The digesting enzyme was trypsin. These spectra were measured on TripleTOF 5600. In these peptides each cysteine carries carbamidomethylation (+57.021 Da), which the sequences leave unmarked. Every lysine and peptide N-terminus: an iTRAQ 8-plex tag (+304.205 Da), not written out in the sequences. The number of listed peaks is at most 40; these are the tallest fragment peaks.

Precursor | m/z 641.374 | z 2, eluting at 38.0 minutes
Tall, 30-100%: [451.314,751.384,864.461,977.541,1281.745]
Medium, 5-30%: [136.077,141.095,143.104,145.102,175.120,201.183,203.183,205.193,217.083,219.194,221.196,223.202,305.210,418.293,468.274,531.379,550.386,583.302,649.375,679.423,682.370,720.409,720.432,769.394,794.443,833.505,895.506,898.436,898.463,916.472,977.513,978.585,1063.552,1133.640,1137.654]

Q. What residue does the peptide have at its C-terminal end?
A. R (arginine).

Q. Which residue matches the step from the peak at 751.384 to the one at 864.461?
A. The gap amounts to 113.077; the matching residue is leucine or isoleucine (L/I) at residue mass 113.084.

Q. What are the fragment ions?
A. {"y1": 175.120, "whole tag": 305.210, "b1": 418.293, "b2": 531.379, "y7": 751.384, "y8": 864.461, "b7": 978.585, "prec": 1281.745}

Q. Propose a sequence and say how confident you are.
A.
1) LLSGFGVER (confidence 0.99)

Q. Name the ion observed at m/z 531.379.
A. At m/z 531.379 the ion is b2, which denotes the first 2 residues (LL), charge 1+.

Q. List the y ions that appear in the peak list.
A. y1, y7 and y8.